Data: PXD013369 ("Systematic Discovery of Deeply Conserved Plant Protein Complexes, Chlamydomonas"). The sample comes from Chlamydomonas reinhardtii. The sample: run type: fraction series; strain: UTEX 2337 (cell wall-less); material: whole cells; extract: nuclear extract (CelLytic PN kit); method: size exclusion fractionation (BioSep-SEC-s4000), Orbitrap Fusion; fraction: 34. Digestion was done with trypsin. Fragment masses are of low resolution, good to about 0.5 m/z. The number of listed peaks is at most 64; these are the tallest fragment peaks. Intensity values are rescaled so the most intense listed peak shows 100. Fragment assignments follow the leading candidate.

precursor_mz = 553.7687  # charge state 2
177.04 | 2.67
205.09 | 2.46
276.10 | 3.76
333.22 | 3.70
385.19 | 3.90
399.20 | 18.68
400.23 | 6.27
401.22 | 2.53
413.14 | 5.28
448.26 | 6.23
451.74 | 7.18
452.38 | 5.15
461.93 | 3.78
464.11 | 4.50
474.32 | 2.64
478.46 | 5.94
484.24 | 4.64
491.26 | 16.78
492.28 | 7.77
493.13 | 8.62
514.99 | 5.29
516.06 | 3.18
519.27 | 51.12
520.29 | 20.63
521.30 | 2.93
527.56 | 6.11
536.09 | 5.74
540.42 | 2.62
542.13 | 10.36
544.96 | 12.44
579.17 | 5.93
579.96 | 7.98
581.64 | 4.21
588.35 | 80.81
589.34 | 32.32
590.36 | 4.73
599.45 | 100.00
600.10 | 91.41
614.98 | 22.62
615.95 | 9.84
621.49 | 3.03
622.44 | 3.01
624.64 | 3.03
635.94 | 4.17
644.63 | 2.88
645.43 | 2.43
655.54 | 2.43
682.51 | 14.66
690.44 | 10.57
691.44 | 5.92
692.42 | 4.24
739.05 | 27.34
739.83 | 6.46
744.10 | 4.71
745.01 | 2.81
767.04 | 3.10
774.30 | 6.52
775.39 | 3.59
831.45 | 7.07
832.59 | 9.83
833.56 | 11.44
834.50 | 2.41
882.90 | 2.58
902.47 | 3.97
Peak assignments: y5 (491.26); y6 (588.35); y8 (831.45); y9 (902.47); y9^2 (451.74); b2 (205.09); b3 (276.10); b5 (519.27); y5-NH3 (474.32); a2 (177.04); prec-H2O^2 (544.96); b5 13C (520.29); y6 13C (589.34)
Assignment: GFAGWPGTSAR
Match confidence: 99%
Mods: none
Molecular formula: C50H71N15O14
Error: -6.9 ppm
Explained intensity: 32%
Backbone bonds with an ion: 4 of 10
From protein: Methionyl-tRNA formyltransferase, mitochondrial (CHLRE_12g560550v5, A0A2K3D5I7)
Measured neutral mass: 1105.523 Da
Order not fixed by the main ion series: G1-F2, G4-W5, G7-R11